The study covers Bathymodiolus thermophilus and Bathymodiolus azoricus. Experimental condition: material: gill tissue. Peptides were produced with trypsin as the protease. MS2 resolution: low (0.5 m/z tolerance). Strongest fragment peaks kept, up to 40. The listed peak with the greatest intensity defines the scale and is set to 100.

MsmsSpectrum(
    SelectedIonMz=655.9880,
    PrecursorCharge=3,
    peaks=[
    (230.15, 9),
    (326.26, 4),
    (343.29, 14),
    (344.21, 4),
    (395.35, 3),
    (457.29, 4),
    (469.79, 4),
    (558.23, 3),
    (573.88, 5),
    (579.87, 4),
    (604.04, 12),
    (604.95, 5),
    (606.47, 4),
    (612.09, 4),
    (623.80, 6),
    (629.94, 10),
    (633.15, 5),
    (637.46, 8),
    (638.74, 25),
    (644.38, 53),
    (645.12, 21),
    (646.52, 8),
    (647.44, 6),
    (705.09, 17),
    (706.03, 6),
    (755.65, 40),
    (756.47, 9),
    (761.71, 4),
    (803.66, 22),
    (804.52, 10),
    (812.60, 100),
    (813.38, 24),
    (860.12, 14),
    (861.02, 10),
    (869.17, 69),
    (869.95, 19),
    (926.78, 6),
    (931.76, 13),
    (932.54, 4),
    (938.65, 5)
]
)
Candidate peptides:
1) NDLNTSDMHPFIHPLSK (secure, 99%)
PTMs: none
Molecular formula: C86H132N24O27S
Calculated mass: 1964.9414 Da
Share of listed intensity explained: 58%
Cleavages seen: 8 of 16
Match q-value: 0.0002
Observed mass: 1964.942 Da
Residues the ladder does not order: M8-H9, P10-K17
Identified fragments: [(230.15, "b2"), (326.26, "b3-NH3"), (343.29, "b3"), (457.29, "b4"), (469.79, "y8²⁺"), (558.23, "b5"), (579.87, "y15³⁺"), (604.04, "y10²⁺"), (645.12, "b6"), (705.09, "y12²⁺"), (755.65, "y13²⁺"), (803.66, "y14-H2O²⁺"), (812.60, "y14²⁺"), (860.12, "y15-H2O²⁺"), (869.17, "y15²⁺"), (926.78, "y16²⁺"), (938.65, "y8")]